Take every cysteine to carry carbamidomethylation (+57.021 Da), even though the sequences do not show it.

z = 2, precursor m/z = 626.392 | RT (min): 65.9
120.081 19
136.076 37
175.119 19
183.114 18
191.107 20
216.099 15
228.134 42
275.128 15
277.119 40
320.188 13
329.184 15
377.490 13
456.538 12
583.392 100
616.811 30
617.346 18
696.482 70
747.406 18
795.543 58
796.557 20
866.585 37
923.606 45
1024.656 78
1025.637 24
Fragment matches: 175.119 is y(1) +R; 583.392 is y(5); 696.482 is y(6) +I; 795.543 is y(7) +V; 866.585 is y(8) +A; 923.606 is y(9) +G; 1024.656 is y(10) +T; 228.134 is b(2) +LN; 329.184 is b(3) +T; 216.099 is int. NT
Call: LNTGAVIPVLVR
Posterior probability: 99%
PTMs: none
Elemental formula: C57H102N16O15
Calculated mass: 1250.7711 Da
Intensity explained: 62%
Cleavages seen: 7 of 11
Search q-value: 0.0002
Observed mass: 1250.769 Da

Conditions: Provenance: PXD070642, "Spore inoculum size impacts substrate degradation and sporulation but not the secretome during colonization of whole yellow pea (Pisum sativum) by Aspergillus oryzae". Species in the dataset: Lathyrus oleraceus and Aspergillus oryzae RIB40. Aqueous extracts of colonized peas; SDC lysis, TCEP/CAA reduction-alkylation, Lys-C/trypsin digestion, C18 cleanup; nanoLC C18 85 min gradient, Orbitrap Exploris 480 DDA HCD, technical triplicates. The sample: material: aqueous extract of colonized pea; time: 7 days; medium: whole yellow pea (solid-state fermentation). The proteins underwent trypsin digestion. Acquired on Orbitrap Exploris 480.